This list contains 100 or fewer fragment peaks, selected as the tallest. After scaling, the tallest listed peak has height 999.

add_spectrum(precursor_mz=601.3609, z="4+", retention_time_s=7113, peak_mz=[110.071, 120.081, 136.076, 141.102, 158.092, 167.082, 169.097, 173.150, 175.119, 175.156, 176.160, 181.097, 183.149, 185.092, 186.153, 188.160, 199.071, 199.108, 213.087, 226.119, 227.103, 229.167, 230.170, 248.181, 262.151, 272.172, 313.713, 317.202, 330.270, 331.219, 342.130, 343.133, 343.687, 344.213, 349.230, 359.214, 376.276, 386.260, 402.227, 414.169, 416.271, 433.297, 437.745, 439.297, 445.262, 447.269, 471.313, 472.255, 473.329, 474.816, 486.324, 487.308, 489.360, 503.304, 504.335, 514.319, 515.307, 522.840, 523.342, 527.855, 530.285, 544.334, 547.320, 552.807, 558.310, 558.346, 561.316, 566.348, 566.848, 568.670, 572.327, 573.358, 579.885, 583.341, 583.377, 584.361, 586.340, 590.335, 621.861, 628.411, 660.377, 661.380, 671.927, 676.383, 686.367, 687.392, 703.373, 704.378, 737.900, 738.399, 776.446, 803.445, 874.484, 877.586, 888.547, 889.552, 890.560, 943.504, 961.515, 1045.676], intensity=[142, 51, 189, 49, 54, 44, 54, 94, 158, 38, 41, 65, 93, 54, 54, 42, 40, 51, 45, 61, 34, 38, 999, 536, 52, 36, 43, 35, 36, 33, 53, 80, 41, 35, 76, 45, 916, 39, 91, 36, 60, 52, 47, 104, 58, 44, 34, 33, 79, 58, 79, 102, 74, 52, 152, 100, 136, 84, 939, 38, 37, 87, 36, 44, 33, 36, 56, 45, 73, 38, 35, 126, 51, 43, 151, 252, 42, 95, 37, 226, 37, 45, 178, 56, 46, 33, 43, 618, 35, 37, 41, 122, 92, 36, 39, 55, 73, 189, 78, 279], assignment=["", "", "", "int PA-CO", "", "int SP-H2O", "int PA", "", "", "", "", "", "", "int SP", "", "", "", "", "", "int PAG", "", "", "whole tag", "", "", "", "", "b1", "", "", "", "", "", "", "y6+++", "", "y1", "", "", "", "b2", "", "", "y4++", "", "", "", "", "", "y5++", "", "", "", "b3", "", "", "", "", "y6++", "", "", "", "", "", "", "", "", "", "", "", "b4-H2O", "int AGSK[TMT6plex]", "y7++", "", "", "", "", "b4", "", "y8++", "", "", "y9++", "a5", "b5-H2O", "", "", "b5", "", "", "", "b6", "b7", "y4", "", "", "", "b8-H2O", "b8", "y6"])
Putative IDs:
- [TMT6plex]-SVSSNVASVSPIPAGSK[TMT6plex]K[TMT6plex] [0.99]
Molecular formula: C97[13C]12H187N24[15N]3O32 | Calculated monoisotopic mass: 2401.4149 Da | Precursor error: -0.2 ppm | Matched intensity: 54% | Backbone bonds with an ion: 15 of 17 | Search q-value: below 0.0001 | From protein: Cytoplasmic dynein 1 light intermediate chain 1 (Dync1li1, Q8R1Q8) | Position in protein: 412-429 | Order taken from the database: G15-K17

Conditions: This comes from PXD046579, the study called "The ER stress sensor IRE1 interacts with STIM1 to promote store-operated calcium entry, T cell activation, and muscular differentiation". The material is from Mus musculus. Experimental condition: strain: mouse embryonic fibroblasts; material: cells; medium: 25 mM glucose medium; extract: Fe-NTA phosphopeptide enrichment; mixed genotypes: IRE1 knockout and IRE1 knockout with IRE1-HA re-expression. Peptides were generated by digestion with trypsin. Precursors were fragmented using HCD; instrument: Orbitrap Fusion Lumos.